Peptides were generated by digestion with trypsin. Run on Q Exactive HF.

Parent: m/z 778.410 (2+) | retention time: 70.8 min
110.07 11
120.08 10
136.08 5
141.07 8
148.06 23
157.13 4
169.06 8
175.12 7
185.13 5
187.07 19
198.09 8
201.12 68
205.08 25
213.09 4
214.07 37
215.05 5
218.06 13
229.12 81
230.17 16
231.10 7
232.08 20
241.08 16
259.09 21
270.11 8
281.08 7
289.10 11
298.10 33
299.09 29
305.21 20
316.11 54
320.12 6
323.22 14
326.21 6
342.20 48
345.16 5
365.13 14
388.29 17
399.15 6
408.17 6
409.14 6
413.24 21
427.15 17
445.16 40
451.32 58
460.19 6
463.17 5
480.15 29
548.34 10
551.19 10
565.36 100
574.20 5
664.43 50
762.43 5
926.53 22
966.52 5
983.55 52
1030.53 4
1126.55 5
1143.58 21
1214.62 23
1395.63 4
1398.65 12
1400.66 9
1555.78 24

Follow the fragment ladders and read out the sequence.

The precursor, m/z 778.410 with charge state 2+, has neutral mass 1554.805 Da.

y series, read from the C-terminus, starting from water plus a proton (19.018):
y1 451.32: +432.30 = K(+304.21)
y2 565.36: +114.04 = N
y3 664.43: +99.07 = V
y5 926.53: +262.10 = a gap, perhaps D + F, or M + M
y6 983.55: +57.02 = G
y7 1143.58: +160.03 = C(+57.02)
y8 1214.62: +71.04 = A
MH+ exceeds the last y ion by 341.19, corresponding to unidentified residues

b ladder, read from the N-terminal end, beginning with a proton (1.007):
b2 229.12: +228.11 = a gap, perhaps D + L/I, or E + V, or M + P
b3 342.20: +113.08 = L/I
b4 413.24: +71.04 = A

Reading, N- to C-terminus: (228.11 Da)LAC(cam)G(262.10 Da)VNK(tmtpro) (unresolved stretches are given as masses). Each L may be isoleucine.

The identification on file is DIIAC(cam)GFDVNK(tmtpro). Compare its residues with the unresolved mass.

The gap of 228.11 is DI, calculated 228.111.
The gap of 262.10 is FD, calculated 262.095.
Its calculated mass is 1554.804 Da, and the precursor gives 1554.805.

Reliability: secure
Labelled peaks: 120.08 [imm(F)], 157.13 [int(IA-CO)], 185.13 [int(IA)], 201.12 [a2+], 218.06 [int(C(cam)G)], 229.12 [b2+], 232.08 [int(AC(cam))], 289.10 [int(AC(cam)G)], 305.21 [intact tag], 320.12 [int(GFD)], 342.20 [b3+], 345.16 [int(IAC(cam))], 365.13 [int(C(cam)GF)], 413.24 [b4+], 451.32 [y1+], 480.15 [int(C(cam)GFD)], 548.34 [y2-NH3+], 565.36 [y2+], 664.43 [y3+], 762.43 [y4-NH3+], 926.53 [y5+], 966.52 [y6-NH3+], 983.55 [y6+], 1126.55 [y7-NH3+], 1143.58 [y7+], 1214.62 [y8+]